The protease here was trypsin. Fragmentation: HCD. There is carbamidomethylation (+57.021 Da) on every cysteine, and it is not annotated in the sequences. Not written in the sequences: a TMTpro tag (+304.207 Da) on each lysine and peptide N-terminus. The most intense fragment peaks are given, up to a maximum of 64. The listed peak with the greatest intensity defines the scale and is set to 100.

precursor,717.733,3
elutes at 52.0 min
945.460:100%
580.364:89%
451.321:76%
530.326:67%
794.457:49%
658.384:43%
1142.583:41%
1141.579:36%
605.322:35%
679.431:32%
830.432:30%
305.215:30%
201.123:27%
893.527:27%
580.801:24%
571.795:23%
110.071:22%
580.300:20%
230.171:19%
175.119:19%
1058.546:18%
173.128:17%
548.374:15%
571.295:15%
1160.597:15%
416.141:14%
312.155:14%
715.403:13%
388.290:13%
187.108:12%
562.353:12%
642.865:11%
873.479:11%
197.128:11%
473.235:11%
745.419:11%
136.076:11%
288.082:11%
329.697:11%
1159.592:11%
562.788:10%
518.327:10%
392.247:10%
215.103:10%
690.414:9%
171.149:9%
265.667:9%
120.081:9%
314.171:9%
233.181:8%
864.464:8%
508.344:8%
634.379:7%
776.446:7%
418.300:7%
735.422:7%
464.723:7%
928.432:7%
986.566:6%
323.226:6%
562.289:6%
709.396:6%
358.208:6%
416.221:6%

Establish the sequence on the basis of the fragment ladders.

The 3+ precursor at m/z 717.733 corresponds to a neutral mass of 2150.177 Da.

Take water plus a proton (19.018) as the start and read the y series from the C-terminus:
y1 451.321: +432.303 = K(+304.21)
y2 580.364: +129.043 = E
y3 679.431: +99.067 = V
y4 794.457: +115.026 = D
y5 893.527: +99.070 = V
Subtract the last y ion from the whole peptide (MH+): 1257.66 = a gap (residues unknown)

With a proton (1.007) as the starting point, the b ladder from the N-terminus reads:
b2 530.326: +529.319 = tentatively P + Q, after taking off the terminal +304.21, order unknown
b3 658.384: +128.058 = Q
b4 715.403: +57.019 = G
b5 830.432: +115.029 = D
b6 945.460: +115.028 = D
b7 1058.546: +113.086 = L/I
b8 1159.592: +101.046 = T

The complement of y 893.527 lies 99.07 from b 1159.592: V

What the steps support is [529.319 Da]QGDDLTVVDVEK; they leave the rest open. Any L could be I.

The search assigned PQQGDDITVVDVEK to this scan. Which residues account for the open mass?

Gap 529.319 -> (+304.21)-PQ (529.318)
Peptide mass: 2150.172 Da (calculated).

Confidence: high, 99%
Fragment assignments:
451.321 y1
580.364 y2
679.431 y3
794.457 y4
893.527 y5
530.326 b2
658.384 b3
715.403 b4
830.432 b5
945.460 b6
1058.546 b7
1159.592 b8
562.353 y2-H2O
776.446 y4-H2O
928.432 b6-NH3
1141.579 b8-H2O
173.128 int(TV-CO)
187.108 int(VD-CO)
201.123 int(TV)
215.103 int(VD)
288.082 int(GDD)
314.171 int(VVD)
416.141 int(QGDD)
305.215 whole tag
1142.583 b8-H2O+i
1160.597 b8+i